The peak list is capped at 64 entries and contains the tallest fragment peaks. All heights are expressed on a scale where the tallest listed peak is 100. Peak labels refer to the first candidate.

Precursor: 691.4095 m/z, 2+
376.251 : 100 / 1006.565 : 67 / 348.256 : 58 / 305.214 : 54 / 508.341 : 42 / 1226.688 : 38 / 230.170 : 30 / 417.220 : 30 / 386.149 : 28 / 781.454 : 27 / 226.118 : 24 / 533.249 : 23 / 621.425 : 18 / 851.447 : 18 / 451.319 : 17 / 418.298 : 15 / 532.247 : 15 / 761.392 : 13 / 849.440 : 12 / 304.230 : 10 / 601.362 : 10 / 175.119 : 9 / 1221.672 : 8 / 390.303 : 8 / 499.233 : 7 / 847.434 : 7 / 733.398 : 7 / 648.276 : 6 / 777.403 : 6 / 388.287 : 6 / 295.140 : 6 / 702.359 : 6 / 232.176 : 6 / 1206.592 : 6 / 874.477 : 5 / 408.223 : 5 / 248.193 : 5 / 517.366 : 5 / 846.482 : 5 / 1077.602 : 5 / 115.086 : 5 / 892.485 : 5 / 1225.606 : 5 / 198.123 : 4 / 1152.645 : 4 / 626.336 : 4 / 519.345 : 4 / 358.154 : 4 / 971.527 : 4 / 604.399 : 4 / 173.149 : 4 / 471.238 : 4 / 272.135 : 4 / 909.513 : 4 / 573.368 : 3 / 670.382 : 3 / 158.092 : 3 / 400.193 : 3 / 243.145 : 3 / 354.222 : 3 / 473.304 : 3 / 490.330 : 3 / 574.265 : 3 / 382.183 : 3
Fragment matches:
451.319 y1 +K[+304.2071]
508.341 y2 +G
621.425 y3 +L
781.454 y4 +C[+57.0215]
909.513 y5 +Q
1006.565 y6 +P
376.251 b1 +[+304.2071]-A
473.304 b2 +P
601.362 b3 +Q
761.392 b4 +C[+57.0215]
874.477 b5 +L
490.330 y2-H2O
604.399 y3-NH3
892.485 y5-NH3
348.256 a1
573.368 a3
733.398 a4
846.482 a5
198.123 int PQ-CO
226.118 int PQ
386.149 int PQC[+57.0215]
499.233 int PQC[+57.0215]L
305.214 tag ion
Best match: [+304.2071]-APQC[+57.0215]LGK[+304.2071], probability 0.99
Modified residues: a TMTpro tag on the N-terminus, carbamidomethylation on C4 and a TMTpro tag on K7
Molecular formula: C48[13C]14H106N12[15N]4O16S
Intensity explained: 59%
Bonds covered: 6 of 6
Protein: Heterogeneous nuclear ribonucleoprotein U (Hnrnpu, Q8VEK3)
Residues: 535-541
Observed mass: 1380.804 Da

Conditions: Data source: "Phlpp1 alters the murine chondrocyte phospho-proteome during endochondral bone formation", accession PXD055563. The sample comes from Mus musculus. Experimental condition: material: chondrocytes; extract: total protein (unenriched); fraction: 12. The sample was digested using trypsin. Spectrometer: Orbitrap Fusion Lumos.